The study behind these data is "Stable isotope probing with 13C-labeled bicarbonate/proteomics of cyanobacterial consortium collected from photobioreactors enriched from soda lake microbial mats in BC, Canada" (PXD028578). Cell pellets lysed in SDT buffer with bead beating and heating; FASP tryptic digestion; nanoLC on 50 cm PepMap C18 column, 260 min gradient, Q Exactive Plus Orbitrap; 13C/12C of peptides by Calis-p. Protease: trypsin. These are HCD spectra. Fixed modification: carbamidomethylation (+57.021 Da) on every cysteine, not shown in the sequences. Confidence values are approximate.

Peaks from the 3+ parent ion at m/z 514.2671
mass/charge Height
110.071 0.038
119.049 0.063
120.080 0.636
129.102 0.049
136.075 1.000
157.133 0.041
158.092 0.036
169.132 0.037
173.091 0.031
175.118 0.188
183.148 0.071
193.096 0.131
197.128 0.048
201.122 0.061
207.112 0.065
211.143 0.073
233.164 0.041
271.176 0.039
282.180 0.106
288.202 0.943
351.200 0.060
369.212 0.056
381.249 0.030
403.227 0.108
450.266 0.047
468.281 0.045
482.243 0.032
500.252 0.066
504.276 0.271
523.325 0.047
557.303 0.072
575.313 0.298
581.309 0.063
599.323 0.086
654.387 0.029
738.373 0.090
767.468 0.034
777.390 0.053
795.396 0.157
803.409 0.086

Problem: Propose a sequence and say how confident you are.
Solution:
1. VPLASMFGYATDIR 99%

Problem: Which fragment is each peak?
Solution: 120.08 [Imm-F] | 136.08 [Imm-Y] | 158.09 [y1-NH3] | 169.13 [a2] | 173.09 [internal AT] | 175.12 [y1] | 183.15 [internal PL-CO] | 197.13 [b2] | 211.14 [internal PL] | 271.18 [y2-NH3] | 282.18 [internal PLA] | 288.20 [y2] | 369.21 [internal PLAS] | 381.25 [b4] | 403.23 [y3] | 450.27 [b5-H2O] | 468.28 [b5] | 500.25 [internal PLASM] | 504.28 [y4] | 557.30 [y5-H2O] | 575.31 [y5] | 581.31 [b6-H2O] | 599.32 [b6] | 738.37 [y6] | 777.39 [y7-H2O] | 795.40 [y7] | 803.41 [b8]